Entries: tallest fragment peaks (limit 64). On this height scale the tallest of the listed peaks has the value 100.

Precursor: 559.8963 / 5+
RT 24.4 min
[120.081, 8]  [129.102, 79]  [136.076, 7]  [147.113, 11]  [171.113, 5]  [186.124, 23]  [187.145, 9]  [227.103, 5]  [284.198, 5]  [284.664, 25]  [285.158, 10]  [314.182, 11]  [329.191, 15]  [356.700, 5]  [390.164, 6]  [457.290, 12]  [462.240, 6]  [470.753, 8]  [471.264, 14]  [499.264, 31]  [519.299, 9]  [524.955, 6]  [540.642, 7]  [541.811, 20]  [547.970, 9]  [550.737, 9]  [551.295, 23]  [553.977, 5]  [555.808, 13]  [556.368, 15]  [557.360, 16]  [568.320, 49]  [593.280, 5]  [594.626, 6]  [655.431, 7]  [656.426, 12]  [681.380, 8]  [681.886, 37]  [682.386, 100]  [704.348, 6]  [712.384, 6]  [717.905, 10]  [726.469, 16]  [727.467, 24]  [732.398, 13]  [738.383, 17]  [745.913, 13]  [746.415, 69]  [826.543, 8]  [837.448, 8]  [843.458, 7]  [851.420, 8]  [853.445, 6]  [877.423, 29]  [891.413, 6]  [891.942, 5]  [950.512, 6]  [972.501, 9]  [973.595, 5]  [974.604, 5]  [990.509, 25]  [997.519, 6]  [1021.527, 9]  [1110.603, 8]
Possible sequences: {"KGVAYPATLITTGDHDDRVVPAHSFK": "weak, 60%"}
Neutral mass: 2794.445 Da
Peak labels:
147.113 → y1
594.626 → y16³⁺
186.124 → b2
519.299 → b5
129.102 → y1-H2O
120.081 → imm(F)
136.076 → imm(Y)
Another precursor seems to contribute: KLGNIMWEK (2+, m/z 559.81): y4 593.280, b7 843.458, y7 877.423, b8 972.501, y8 990.509

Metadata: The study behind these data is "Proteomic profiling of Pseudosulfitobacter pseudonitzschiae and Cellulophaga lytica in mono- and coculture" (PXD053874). Species listed for the study: Cellulophaga lytica and Pseudosulfitobacter pseudonitzschiae. The sample: material: cells from agar colonies; medium: RMAR agar (1.2% agar). Digestion: trypsin. Instrument and fragmentation method: Orbitrap Exploris 480, HCD.